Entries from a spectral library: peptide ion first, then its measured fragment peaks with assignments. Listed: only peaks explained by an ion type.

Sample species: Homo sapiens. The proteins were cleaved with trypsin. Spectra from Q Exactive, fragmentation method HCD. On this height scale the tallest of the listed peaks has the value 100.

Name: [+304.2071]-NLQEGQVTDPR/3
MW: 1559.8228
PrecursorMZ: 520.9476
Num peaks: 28
101.071 9 imm Q
102.055 5 imm E
112.087 2 imm R-NH3
157.108 1 y1-H2O
158.092 3 y1-NH3
175.119 23 y1
186.087 7 int(GQ)
213.087 1 int(DP)
242.150 1 int(LQ)
254.161 3 y2-H2O
255.145 9 y2-NH3
258.108 1 int(QE)
272.171 100 y2
297.119 4 int(QEG-H2O)
305.214 5 whole tag
315.130 1 int(QEG)
391.262 5 a1
419.257 55 b1
488.246 2 y4
504.346 7 a2
532.341 17 b2
587.314 3 y5
632.405 2 a3
660.400 9 b3
772.395 3 y7
789.443 2 b4
846.464 2 b5
901.437 1 y8
Est. probability: 0.99

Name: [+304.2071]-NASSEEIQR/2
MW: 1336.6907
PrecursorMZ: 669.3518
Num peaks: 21
101.071 12 imm Q
102.055 18 imm E
112.087 10 imm R-NH3
158.093 25 y1-NH3
175.119 100 y1
286.151 20 y2-NH3
303.178 11 y2
305.215 12 whole tag
416.262 30 y3
419.258 18 b1
433.157 6 int(SSEE)
490.295 9 b2
545.305 23 y4
577.328 12 b3
664.358 10 b4
761.377 7 y6
793.401 21 b5
848.410 11 y7
894.450 6 a6
919.451 13 y8
922.446 35 b6
Est. probability: 0.99

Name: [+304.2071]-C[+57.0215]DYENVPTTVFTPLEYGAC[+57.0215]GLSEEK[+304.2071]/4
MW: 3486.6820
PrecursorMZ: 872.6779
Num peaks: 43
102.055 13 imm E
120.081 18 imm F
136.076 48 imm Y
171.113 8 int(GL)
173.128 5 int(TV-CO)
181.097 14 int(PT-H2O)
183.149 18 int(PL-CO)
199.108 11 int(PT)
201.123 7 int(TV)
211.144 17 int(PL)
217.082 7 int(SE)
218.059 7 int(C[+57.0215]G)
226.082 8 int(EN-H2O)
244.093 7 int(EN)
282.145 37 int(PTT-H2O)
300.155 10 int(PTT)
305.214 12 whole tag
312.191 5 int(TPL)
331.143 6 int(C[+57.0215]GL)
340.187 26 int(PLE)
399.224 7 int(VPTT)
451.320 55 y1
465.245 12 b1
503.249 5 int(PLEY)
562.351 6 y2-H2O
580.272 62 b2
580.362 43 y2
647.340 7 int(PTTVFT)
691.394 5 y3-H2O
709.405 25 y3
715.340 6 a3
743.335 36 b3
778.426 6 y4-H2O
796.437 57 y4
909.526 6 y5
958.424 10 a5
966.543 16 y6
986.421 100 b5
1057.494 14 a6
1085.489 69 b6
1126.573 9 y7
1254.631 7 y9
1417.694 5 y10
Est. probability: 0.99

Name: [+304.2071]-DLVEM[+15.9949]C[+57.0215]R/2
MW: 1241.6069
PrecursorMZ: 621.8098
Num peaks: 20
102.055 8 imm E
112.087 12 imm R-NH3
158.092 10 y1-NH3
175.119 47 y1
305.214 7 whole tag
318.123 27 y2-NH3
335.149 21 y2
418.187 44 y3-CH4SO
420.241 39 b1
505.330 5 a2
533.325 32 b2
547.230 8 y4-CH4SO
589.811 100 parent-CH4SO++
604.400 12 a3
632.393 29 b3
646.298 8 y5-CH4SO
733.442 10 a4
759.381 92 y6-CH4SO
761.436 29 b4
844.474 6 b5-CH4SO
Est. probability: 0.99

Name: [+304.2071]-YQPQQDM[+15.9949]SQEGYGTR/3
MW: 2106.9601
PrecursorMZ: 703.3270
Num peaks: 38
101.071 17 imm Q
136.076 12 imm Y
158.092 6 y1-NH3
175.119 16 y1
198.087 3 int(SQ-H2O)
198.124 6 int(QP-CO)
216.098 4 int(SQ)
226.118 31 int(QP)
244.093 3 int(QD)
259.140 4 y2-NH3
263.069 3 int(DM[+15.9949])
276.166 3 y2
305.214 14 whole tag
316.161 6 y3-NH3
333.188 14 y3
354.177 5 int(QPQ)
440.283 19 a1
468.277 81 b1
469.205 5 int(PQQD)
479.225 3 y4-NH3
496.251 6 y4
536.246 2 y5-NH3
553.273 32 y5
568.341 19 a2
579.310 5 b2-NH3
596.336 100 b2
664.305 4 y6-H2O
682.315 16 y6
793.347 5 y7-NH3
793.451 3 a4
810.373 9 y7
821.447 8 b4
879.395 3 y8-H2O
897.406 16 y8
980.443 15 y9-CH4SO
1044.441 2 y9
1095.470 15 y10-CH4SO
1223.529 9 y11-CH4SO
Est. probability: 0.99

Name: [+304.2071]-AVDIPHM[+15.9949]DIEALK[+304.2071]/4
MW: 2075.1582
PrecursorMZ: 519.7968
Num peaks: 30
102.055 9 imm E
110.071 7 imm H
207.124 8 int(PH-CO)
235.119 17 int(PH)
263.069 4 int(M[+15.9949]D)
282.705 3 y2++
285.101 1 int(HM[+15.9949])
305.214 10 whole tag
348.256 3 a1
376.154 2 int(M[+15.9949]DI)
376.251 14 b1
382.154 4 int(PHM[+15.9949])
400.128 4 int(HM[+15.9949]D)
451.319 100 y1
469.274 18 b6++
475.319 8 b2
497.181 15 int(PHM[+15.9949]D)
542.793 4 b7++
564.403 16 y2
590.346 85 b3
600.305 27 b8++
610.265 4 int(PHM[+15.9949]DI)
635.440 7 y3
656.847 5 b9++
675.433 5 a4
703.430 51 b4
721.367 5 b10++
739.307 3 int(PHM[+15.9949]DIE)
800.483 2 b5
937.544 2 b6
Est. probability: 0.99